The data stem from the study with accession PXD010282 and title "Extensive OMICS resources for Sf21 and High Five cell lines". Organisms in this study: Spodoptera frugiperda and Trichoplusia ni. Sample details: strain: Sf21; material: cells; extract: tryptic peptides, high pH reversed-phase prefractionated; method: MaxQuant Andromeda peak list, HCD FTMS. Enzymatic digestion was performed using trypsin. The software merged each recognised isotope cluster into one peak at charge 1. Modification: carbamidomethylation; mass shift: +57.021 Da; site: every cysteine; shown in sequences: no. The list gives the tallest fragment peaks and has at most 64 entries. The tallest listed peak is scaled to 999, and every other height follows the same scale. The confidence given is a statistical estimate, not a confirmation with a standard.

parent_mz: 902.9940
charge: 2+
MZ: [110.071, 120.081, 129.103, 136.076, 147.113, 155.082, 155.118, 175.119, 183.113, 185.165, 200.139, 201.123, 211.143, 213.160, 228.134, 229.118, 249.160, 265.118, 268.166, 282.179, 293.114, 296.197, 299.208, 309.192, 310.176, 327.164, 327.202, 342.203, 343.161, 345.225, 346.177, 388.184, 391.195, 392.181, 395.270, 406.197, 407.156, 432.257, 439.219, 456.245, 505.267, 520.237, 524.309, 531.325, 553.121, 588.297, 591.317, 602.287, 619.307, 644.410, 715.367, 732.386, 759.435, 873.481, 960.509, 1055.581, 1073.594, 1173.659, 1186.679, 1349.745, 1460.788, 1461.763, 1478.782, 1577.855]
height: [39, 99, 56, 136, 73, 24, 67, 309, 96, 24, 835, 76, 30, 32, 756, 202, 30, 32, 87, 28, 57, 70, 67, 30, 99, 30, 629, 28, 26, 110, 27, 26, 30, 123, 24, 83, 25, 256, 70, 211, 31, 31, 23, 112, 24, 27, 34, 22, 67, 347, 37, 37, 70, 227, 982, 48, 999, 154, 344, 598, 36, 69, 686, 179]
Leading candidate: NLVEYLISNDLVSGLR
Estimated confidence: confident, 99%
Formula: C80H133N21O26
Calculated mass: 1803.9731 Da
Precursor error: +0.2 ppm
Order not fixed by the main ion series: N1-L2, G14-L15
Identified fragments: immonium Y (136.076), y1 (175.119), int. IS-H2O (183.113), int. LV-CO (185.165), a2 (200.139), int. IS (201.123), int. LV (213.160), b2 (228.134), int. VE (229.118), int. EY-CO (265.118), int. EY (293.114), a3 (299.208), b3-H2O (309.192), b3-NH3 (310.176), b3 (327.202), int. LVE (342.203), int. NDL (343.161), y3 (345.225), int. EYL-H2O (388.184), int. VEY (392.181), int. EYL (406.197), y4 (432.257), b4-NH3 (439.219), b4 (456.245), int. LVEY (505.267), y5 (531.325), a5 (591.317), b5-NH3 (602.287), b5 (619.307), y6 (644.410), b6-NH3 (715.367), b6 (732.386), y7 (759.435), y8 (873.481), y9 (960.509), y10-H2O (1055.581), y10 (1073.594), y11 (1186.679), y12 (1349.745), y13-NH3 (1461.763), y13 (1478.782), y14 (1577.855)